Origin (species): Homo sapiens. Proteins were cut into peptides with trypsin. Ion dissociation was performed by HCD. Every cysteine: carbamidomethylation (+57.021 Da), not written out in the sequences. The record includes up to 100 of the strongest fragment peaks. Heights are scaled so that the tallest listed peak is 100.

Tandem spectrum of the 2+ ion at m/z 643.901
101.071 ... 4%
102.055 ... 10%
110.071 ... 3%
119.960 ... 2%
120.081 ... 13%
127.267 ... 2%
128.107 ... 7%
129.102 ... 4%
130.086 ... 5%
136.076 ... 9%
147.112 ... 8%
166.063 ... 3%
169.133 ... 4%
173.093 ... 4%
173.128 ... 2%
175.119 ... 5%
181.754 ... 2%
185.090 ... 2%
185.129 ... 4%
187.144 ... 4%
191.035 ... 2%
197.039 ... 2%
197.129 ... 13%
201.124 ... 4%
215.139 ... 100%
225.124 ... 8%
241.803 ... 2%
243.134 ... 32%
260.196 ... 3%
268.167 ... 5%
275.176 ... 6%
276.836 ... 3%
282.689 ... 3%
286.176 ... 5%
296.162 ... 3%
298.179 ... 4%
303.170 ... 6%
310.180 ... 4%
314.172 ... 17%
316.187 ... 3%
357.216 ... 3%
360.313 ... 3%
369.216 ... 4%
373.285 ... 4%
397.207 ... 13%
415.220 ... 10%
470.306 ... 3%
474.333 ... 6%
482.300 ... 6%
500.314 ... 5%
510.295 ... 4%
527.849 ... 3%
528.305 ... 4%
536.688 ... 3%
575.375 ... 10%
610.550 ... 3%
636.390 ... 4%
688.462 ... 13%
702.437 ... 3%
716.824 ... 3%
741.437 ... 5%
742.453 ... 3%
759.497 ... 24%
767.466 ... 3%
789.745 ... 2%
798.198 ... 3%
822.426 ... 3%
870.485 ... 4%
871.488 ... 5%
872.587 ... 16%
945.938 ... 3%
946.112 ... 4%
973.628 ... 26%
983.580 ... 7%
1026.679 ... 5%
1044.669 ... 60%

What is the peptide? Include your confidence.
#1 [Acetyl]-SIATLAITTLLK | confident, 99%

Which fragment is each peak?
- 102.055: a1
- 129.102: y1-H2O
- 130.086: y1-NH3
- 147.112: y1
- 173.093: int AT
- 185.129: int IA
- 215.139: a2
- 225.124: b2-H2O
- 243.134: b2
- 260.196: y2
- 286.176: a3
- 296.162: b3-H2O
- 298.179: int ITT-H2O
- 314.172: b3
- 316.187: int ITT
- 357.216: int ATLA
- 373.285: y3
- 397.207: b4-H2O
- 415.220: b4
- 474.333: y4
- 510.295: b5-H2O
- 528.305: b5
- 575.375: y5
- 688.462: y6
- 759.497: y7
- 872.587: y8
- 973.628: y9
- 1044.669: y10

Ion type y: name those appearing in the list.
y1, y2, y3, y4, y5, y6, y7, y8, y9 and y10.